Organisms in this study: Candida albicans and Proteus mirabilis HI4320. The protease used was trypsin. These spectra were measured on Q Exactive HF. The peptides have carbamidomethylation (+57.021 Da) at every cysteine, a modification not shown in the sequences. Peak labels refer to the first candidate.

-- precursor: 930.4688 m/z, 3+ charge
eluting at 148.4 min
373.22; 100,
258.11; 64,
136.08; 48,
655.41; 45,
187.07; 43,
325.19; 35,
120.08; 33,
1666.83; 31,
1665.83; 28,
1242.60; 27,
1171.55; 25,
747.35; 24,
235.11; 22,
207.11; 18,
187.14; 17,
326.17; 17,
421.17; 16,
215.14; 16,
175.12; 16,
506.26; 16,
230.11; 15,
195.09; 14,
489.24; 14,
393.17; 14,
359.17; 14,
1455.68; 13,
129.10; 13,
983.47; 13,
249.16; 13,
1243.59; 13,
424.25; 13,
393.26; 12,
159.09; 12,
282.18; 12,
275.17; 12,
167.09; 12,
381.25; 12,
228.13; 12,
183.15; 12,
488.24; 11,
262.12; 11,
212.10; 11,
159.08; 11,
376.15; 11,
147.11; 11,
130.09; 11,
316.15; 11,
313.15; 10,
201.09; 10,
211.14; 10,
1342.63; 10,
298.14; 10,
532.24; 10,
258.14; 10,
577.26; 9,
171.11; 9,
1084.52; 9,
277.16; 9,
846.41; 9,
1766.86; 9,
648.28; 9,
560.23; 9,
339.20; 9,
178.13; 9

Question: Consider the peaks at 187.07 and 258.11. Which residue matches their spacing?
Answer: The residue mass of alanine (A) is 71.04, which matches the gap of 71.04.

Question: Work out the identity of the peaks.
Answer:
y1: 175.12
y3: 373.22
y4: 488.24
y5: 648.28
y6: 747.35
y7: 846.41
y8: 983.47
y9: 1084.52
y10: 1171.55
y11: 1242.60
y13: 1455.68
y15: 1665.83
y16: 1766.86
b2: 187.07
b3: 258.11
b4: 421.17
a2: 159.08
a3: 230.11
a4: 393.17
internal VA: 171.11
internal PL-28: 183.15
internal TI-28: 187.14
internal EA: 201.09
internal AY-28: 207.11
internal PL: 211.14
internal TI: 215.14
internal LN: 228.13
internal AY: 235.11
internal YL-28: 249.16
internal YL: 277.16
internal PLN: 325.19
internal PLNV: 424.25
Imm-F: 120.08
Imm-Y: 136.08
y15 isotope: 1666.83

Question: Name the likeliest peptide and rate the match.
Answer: GEAYLFGATITPLNVASTHVVCDPTR (99%)

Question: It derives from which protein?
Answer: SsrA-binding protein (smpB, B4F065, Proteus mirabilis), residues 61 to 86.